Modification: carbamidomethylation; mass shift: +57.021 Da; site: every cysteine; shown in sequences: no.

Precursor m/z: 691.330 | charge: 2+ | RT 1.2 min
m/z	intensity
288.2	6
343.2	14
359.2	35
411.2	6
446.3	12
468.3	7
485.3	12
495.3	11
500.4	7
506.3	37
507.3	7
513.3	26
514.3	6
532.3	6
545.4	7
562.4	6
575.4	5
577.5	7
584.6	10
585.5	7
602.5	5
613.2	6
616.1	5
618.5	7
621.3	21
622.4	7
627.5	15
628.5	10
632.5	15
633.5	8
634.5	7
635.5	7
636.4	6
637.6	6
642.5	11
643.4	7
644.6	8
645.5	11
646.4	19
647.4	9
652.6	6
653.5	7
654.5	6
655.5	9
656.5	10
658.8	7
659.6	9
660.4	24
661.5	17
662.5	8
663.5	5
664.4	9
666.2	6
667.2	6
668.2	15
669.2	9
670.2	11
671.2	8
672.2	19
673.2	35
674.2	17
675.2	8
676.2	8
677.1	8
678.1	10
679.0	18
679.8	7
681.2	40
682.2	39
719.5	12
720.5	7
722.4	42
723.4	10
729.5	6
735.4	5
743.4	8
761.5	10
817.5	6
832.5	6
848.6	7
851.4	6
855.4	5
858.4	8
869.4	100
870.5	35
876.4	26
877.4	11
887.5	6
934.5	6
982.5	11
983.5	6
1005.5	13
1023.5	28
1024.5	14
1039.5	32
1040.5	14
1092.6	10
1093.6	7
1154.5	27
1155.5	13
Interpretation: AGVDGLFTDFPDK - firm
Theoretical neutral mass: 1380.6561 Da; Bond coverage: 9 of 12; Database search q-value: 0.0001
Annotation: 359.2 is y3, 506.3 is y4, 621.3 is y5, 722.4 is y6, 869.4 is y7, 982.5 is y8, 1039.5 is y9, 1154.5 is y10, 627.5 is y11^2, 343.2 is b4, 513.3 is b6, 660.4 is b7, 761.5 is b8, 876.4 is b9, 1023.5 is b10, 851.4 is y7-H2O, 495.3 is b6-H2O, 642.5 is b7-H2O, 743.4 is b8-H2O, 858.4 is b9-H2O, 1005.5 is b10-H2O, 485.3 is a6, 1092.6 is a11, 507.3 is y4 13C, 514.3 is b6 13C, 622.4 is y5 13C, 723.4 is y6 13C, 870.5 is y7 13C, 877.4 is b9 13C, 983.5 is y8 13C, 1024.5 is b10 13C, 1040.5 is y9 13C, 1155.5 is y10 13C

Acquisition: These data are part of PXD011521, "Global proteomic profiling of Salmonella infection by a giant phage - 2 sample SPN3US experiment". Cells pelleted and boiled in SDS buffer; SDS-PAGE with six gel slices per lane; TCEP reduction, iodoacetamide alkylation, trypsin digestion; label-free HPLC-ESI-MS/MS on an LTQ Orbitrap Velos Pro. Peptides were generated by digestion with trypsin. Spectra were acquired on LTQ Orbitrap Velos. Fragment m/z values are accurate only to about 0.5.